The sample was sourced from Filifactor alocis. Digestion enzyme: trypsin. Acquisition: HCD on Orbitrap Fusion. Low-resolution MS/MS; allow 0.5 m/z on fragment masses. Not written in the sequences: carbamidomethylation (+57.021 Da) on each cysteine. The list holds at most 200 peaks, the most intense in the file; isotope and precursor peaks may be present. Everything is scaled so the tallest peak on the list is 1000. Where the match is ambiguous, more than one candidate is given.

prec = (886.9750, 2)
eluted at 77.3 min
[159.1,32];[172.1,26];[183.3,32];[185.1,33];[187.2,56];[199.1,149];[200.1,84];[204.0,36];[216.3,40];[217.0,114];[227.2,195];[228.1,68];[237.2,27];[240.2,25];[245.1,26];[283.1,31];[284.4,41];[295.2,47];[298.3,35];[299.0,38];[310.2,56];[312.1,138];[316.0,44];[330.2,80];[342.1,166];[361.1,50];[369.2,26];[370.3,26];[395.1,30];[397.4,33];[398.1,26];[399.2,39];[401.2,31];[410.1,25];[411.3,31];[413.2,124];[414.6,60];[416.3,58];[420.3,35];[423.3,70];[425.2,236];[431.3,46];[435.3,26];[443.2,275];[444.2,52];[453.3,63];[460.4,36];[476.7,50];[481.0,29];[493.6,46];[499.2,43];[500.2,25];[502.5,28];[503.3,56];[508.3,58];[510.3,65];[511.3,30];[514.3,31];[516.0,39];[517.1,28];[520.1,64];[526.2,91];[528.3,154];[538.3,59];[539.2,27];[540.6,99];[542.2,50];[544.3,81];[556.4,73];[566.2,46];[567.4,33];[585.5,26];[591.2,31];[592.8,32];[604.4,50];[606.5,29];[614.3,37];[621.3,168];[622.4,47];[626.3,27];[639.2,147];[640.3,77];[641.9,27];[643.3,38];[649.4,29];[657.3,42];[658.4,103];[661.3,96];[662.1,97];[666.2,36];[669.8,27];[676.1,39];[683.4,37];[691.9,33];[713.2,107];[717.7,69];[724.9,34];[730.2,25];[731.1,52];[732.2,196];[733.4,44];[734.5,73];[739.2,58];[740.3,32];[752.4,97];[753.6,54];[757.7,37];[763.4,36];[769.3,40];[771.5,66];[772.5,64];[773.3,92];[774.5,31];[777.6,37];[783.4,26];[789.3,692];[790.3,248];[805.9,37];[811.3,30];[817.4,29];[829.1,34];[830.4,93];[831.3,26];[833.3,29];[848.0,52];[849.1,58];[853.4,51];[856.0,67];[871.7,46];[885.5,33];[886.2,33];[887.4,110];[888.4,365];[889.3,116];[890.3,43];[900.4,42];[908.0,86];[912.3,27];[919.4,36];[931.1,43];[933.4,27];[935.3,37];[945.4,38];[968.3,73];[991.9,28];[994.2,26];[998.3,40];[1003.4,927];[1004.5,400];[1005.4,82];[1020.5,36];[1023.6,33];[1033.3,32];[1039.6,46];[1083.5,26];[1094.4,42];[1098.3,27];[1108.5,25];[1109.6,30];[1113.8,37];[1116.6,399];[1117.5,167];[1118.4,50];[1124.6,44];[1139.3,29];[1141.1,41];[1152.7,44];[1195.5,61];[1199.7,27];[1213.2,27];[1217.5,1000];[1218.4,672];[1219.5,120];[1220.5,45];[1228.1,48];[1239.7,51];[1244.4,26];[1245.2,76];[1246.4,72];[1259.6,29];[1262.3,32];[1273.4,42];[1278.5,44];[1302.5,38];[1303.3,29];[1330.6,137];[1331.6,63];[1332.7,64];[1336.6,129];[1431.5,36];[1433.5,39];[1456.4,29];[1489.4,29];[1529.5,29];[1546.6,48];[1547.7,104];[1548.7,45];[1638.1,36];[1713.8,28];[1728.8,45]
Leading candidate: ILDTITIDVGAGTSGPSR
Match confidence: 99%
Chemical formula: C75H129N21O28
Share of listed intensity explained: 45%
Bond coverage: 11 of 17
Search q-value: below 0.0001
Source protein: (R)-2-hydroxyglutaryl-CoA dehydratase activator (hgdC, D6GTN4)
Residues: 28-45
Ion assignments:
503.3	y5
661.3	y7
732.2	y8
789.3	y9
1003.4	y11
1116.6	y12
1217.5	y13
1330.6	y14
830.4	y17^2+
227.2	b2
342.1	b3
443.2	b4
657.3	b6
398.1	y4-H2O
399.2	y4-NH3
425.2	b4-H2O
538.3	b5-H2O
639.2	b6-H2O
752.4	b7-H2O
199.1	a2
528.3	a5
444.2	b4 13C
539.2	b5-H2O 13C
640.3	b6-H2O 13C
733.4	y8 13C
790.3	y9 13C
1004.5	y11 13C
1117.5	y12 13C
1218.4	y13 13C
1331.6	y14 13C